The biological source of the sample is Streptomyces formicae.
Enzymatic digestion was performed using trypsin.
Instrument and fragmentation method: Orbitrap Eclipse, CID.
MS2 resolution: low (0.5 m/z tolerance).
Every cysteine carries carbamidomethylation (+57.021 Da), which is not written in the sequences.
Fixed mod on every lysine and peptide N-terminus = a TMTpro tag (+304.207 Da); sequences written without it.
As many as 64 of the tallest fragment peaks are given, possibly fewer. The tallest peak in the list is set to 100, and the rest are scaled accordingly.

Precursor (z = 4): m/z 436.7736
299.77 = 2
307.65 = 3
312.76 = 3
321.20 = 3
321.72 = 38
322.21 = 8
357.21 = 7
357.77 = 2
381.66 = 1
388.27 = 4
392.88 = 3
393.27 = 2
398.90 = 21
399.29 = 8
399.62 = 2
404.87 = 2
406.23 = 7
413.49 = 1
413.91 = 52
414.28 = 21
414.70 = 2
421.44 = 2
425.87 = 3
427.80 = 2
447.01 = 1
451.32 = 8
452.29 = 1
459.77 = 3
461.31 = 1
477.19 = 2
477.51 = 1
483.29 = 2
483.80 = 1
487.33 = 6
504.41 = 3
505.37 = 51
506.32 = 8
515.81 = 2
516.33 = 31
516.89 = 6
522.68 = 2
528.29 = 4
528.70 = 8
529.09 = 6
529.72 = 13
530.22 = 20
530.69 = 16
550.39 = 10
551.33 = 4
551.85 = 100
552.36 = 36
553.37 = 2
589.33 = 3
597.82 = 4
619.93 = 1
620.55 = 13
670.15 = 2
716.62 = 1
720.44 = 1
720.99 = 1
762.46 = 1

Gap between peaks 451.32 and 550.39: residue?
The gap comes to 99.07. The residue that fits is valine (V), residue mass 99.07.

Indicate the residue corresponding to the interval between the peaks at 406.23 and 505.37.
The gap comes to 99.14. The residue that fits is valine (V), residue mass 99.07.

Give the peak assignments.
451.32 [y1] | 550.39 [y2] | 459.77 [y5^2] | 516.33 [y6^2] | 551.85 [y7^2] | 620.55 [y8^2] | 406.23 [b1] | 505.37 [b2] | 321.72 [b3^2] | 413.91 [b5^2] | 597.82 [b8^2] | 398.90 [b8^3] | 487.33 [b2-H2O] | 452.29 [y1 M+1] | 506.32 [b2 M+1] | 551.33 [y2 M+1]

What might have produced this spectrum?
TVHALRPDVK
Posterior probability: 99%
Other possibilities: -

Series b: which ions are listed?
b1, b2, b3, b5 and b8.

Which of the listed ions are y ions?
y1, y2, y5, y6, y7 and y8.

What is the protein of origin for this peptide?
Glycerophosphoryl diester phosphodiesterase (KY5_1899, A0A291Q610), residues 202 to 211.